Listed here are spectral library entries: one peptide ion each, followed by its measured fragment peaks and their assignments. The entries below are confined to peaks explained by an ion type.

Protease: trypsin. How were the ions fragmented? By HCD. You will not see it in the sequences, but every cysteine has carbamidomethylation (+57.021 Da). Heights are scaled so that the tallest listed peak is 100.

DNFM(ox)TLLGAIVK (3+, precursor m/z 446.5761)
147.113 20 y1
171.112 7 int. LG
202.082 4 a2
212.066 4 b2-H2O
213.050 5 b2-NH3
228.170 7 y2-H2O
230.077 27 b2
242.150 73 int. LGA
246.181 48 y2
249.090 7 int. M(ox)T
295.109 10 int. FM(ox)
300.709 6 y6²⁺
341.218 18 int. GAIV
355.234 17 int. LLGA
359.264 13 y3
377.146 21 b3
396.159 8 int. FM(ox)T
430.302 9 y4
487.324 100 y5
507.154 8 b4-NH3
524.181 15 b4
600.407 78 y6
607.217 18 b5-H2O
625.230 15 b5
720.303 7 b6-H2O
814.539 5 y8
Estimated confidence: 99%